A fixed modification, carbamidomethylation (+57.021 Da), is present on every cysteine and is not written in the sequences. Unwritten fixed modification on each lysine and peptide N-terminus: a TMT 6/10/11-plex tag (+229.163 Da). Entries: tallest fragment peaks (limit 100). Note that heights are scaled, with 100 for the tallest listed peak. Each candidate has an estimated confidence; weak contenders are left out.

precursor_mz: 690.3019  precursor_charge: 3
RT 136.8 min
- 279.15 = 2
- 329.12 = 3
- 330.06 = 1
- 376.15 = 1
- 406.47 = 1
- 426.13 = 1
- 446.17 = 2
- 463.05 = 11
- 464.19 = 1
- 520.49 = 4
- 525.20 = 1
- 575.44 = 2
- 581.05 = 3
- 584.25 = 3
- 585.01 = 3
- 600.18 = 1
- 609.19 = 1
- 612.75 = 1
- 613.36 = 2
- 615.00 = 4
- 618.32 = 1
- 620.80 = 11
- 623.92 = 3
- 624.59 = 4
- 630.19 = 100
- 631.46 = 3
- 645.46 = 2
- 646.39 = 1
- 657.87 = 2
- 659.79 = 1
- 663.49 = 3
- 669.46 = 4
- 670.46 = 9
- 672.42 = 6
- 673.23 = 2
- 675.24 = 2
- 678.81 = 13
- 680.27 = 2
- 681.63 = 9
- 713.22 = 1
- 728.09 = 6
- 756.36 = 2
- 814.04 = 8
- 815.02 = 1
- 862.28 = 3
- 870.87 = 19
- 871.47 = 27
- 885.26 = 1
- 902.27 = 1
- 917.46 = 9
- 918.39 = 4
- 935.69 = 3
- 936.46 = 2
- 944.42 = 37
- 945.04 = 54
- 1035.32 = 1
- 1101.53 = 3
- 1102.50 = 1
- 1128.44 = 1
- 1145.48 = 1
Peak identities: 329.12: y2 | 463.05: b6^2+ | 520.49: b7^2+ | 584.25: b8^2+ | 620.80: y11-H2O^2+ | 670.46: b10^2+ | 728.09: b11^2+ | 814.04: b13^2+ | 870.87: b14^2+ | 944.42: b15^2+
Interpretation: TDEHVIDQGDDGDNFY, probability 99%
Theoretical neutral mass: 2067.8860 Da; Precursor mass error: -1.1 ppm; Bond coverage: 8 of 15; Protein match: cAMP-dependent protein kinase type II-alpha regulatory subunit (Prkar2a, P12368); Specificity: one end was not made by the enzyme; Order not shown by the fragments: T1-I6, G9-D10, G12-D13

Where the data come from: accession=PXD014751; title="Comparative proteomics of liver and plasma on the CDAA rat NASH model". This one is from Rattus norvegicus. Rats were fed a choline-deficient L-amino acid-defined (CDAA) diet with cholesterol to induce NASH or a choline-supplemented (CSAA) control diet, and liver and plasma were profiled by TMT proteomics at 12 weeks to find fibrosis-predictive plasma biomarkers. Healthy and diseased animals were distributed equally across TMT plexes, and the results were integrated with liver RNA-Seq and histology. The enzyme used for digestion was trypsin. Which instrument and fragmentation? Orbitrap Fusion Lumos and CID. MS2 resolution: low (0.5 m/z tolerance).